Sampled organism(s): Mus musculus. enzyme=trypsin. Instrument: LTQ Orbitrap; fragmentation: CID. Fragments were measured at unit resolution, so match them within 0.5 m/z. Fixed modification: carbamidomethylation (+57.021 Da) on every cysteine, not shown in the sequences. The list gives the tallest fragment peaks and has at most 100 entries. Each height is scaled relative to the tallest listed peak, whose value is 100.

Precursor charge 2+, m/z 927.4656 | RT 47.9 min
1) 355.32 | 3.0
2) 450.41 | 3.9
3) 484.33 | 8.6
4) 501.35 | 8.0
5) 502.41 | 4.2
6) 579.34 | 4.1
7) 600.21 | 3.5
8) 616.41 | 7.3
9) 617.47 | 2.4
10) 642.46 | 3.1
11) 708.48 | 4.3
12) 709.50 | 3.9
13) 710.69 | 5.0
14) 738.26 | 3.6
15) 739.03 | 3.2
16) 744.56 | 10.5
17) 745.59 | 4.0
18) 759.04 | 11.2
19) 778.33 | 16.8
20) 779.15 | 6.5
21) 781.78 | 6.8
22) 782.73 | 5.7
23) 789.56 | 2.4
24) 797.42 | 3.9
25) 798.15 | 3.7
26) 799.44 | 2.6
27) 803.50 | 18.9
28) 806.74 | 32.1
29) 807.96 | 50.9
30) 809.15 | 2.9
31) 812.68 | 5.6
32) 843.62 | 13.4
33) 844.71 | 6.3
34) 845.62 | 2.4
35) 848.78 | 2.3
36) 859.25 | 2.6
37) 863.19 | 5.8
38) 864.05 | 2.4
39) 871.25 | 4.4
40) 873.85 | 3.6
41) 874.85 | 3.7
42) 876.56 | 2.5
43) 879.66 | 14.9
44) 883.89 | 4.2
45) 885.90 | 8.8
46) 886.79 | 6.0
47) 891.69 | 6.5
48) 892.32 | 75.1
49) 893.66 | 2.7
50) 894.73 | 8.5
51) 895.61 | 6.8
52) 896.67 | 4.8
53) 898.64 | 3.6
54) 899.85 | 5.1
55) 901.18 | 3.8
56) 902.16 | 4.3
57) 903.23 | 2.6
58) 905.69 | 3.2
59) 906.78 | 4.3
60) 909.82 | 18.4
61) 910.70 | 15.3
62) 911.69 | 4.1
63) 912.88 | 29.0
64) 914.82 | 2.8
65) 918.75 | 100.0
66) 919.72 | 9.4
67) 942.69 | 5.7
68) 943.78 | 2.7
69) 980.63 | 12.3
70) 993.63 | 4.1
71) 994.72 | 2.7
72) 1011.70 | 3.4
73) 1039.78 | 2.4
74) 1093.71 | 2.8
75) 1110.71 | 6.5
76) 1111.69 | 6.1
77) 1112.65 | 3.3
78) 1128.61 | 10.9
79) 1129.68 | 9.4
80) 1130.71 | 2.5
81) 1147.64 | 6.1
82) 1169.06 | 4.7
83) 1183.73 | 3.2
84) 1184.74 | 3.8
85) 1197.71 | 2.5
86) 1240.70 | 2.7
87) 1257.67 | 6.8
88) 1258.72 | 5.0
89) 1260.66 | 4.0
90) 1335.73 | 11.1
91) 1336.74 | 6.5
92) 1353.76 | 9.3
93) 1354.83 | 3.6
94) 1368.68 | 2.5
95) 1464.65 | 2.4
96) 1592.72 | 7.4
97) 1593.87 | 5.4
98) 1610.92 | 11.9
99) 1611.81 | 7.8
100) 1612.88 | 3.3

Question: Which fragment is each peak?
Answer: [(501.35, "y4"), (616.41, "y5 +D"), (744.56, "y6 +K"), (843.62, "y7 +V"), (942.69, "y8 +V"), (1128.61, "y9 +W"), (1257.67, "y10 +E"), (778.33, "y13^2 +PAE"), (806.74, "y14^2 +G"), (1011.70, "b9"), (1353.76, "b12 +VKD"), (1610.92, "b14 +QE"), (355.32, "y3-H2O"), (484.33, "y4-NH3"), (1240.70, "y10-NH3"), (450.41, "b5-H2O"), (579.34, "b6-H2O"), (708.48, "b7-H2O"), (993.63, "b9-H2O"), (1335.73, "b12-H2O"), (918.75, "parent-H2O^2"), (617.47, "y5 isotope"), (745.59, "y6 isotope"), (844.71, "y7 isotope"), (943.78, "y8 isotope"), (994.72, "b9-H2O isotope"), (1129.68, "y9 isotope"), (1258.72, "y10 isotope"), (1354.83, "b12 isotope")]

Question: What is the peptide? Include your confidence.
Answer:
* EIGPAEEWVVKDQEPK, very high, 99%